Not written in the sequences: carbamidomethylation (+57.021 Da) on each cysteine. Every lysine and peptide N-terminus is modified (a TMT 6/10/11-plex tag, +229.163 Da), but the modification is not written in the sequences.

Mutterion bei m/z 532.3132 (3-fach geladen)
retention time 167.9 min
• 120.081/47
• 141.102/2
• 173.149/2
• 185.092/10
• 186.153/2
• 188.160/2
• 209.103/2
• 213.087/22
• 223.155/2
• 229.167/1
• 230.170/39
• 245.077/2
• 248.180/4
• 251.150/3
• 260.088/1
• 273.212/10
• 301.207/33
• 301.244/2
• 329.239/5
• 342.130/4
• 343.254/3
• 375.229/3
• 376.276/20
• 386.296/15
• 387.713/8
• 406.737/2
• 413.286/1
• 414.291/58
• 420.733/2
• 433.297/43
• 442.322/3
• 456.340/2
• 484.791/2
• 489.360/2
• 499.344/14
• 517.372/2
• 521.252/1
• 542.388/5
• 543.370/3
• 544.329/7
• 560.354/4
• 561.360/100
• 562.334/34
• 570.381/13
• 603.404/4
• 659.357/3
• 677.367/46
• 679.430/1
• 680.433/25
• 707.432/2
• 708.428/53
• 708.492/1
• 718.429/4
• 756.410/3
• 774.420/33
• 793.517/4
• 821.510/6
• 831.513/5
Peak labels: 120.081 imm. F, 185.092 int. PD-CO, 213.087 int. PD, 230.170 intact tag, 245.077 int. DE, 273.212 a1, 301.207 b1, 342.130 int. PDE, 376.276 y1, 386.296 a2, 387.713 y5 2+, 414.291 b2, 433.297 y2, 544.329 y3-H2O, 561.360 b3, 562.334 y3, 659.357 y4-H2O, 677.367 y4, 680.433 a4, 708.428 b4, 756.410 y5-H2O, 774.420 y5, 793.517 a5, 821.510 b5
Best match: AIFFLPDEGK - very strong, 99%
Molecular formula: C71[13C]8H121N13[15N]2O19 | Calculated monoisotopic mass: 1593.9172 Da | Precursor mass error: +0.3 ppm | Source protein: Alpha-1-antitrypsin (SERPINA1, P01009) | Residues: 274-283 | Organism: Homo sapiens | Residues the ladder does not order: none

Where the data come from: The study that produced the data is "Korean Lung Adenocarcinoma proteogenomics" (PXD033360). The sample was sourced from Homo sapiens. Recorded for this sample: material: lung tissue; clinical group: never-smoker lung adenocarcinoma without EGFR or ALK alteration; extract: tryptic peptides, high-pH reversed-phase fraction, global proteome; fraction: 19. Enzyme used for proteolysis: trypsin. Instrument used: Q Exactive. Fragmentation used: HCD.